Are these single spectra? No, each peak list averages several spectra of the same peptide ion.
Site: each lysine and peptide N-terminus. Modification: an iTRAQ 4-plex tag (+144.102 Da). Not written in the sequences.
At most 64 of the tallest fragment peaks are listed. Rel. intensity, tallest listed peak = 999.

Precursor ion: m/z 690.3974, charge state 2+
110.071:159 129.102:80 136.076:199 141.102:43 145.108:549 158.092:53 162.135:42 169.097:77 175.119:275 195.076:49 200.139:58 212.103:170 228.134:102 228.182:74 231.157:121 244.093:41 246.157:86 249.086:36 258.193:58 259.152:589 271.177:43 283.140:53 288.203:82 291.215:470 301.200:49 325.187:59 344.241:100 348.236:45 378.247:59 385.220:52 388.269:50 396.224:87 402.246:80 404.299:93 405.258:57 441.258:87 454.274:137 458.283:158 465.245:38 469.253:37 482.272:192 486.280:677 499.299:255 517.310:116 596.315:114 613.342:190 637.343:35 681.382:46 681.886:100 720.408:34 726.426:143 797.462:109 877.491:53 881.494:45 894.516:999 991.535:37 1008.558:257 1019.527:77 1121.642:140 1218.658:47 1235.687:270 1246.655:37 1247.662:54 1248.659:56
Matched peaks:
mz,ion
175.119,y1+
288.203,y2+
402.246,y3+
499.299,y4+
613.342,y5+
726.426,y6+
797.462,y7+
894.516,y8+
1008.558,y9+
1121.642,y10+
259.152,b1+
486.280,b3+
881.494,b7+
158.092,y1-NH3+
271.177,y2-NH3+
385.220,y3-NH3+
482.272,y4-NH3+
596.315,y5-NH3+
877.491,y8-NH3+
991.535,y9-NH3+
469.253,b3-NH3+
637.343,b5-NH3+
231.157,a1+
344.241,a2+
458.283,a3+
681.886,prec-NH3++
141.102,int PA-CO
169.097,int PA
200.139,int LN-CO
212.103,int NP
228.134,int LN
283.140,int NPA
325.187,int LNP
396.224,int LNPA
145.108,tag ion
Rank 1: NLNPAINPNIR (very strong)
PTMs: only the fixed ones
Formula: C57[13C]3H102N19[15N]O17
Share of listed intensity explained: 70%
Cleavages seen: 10 of 10
Residues the ladder does not order: none

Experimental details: The material is from Plasmodium falciparum. Fragmented using HCD.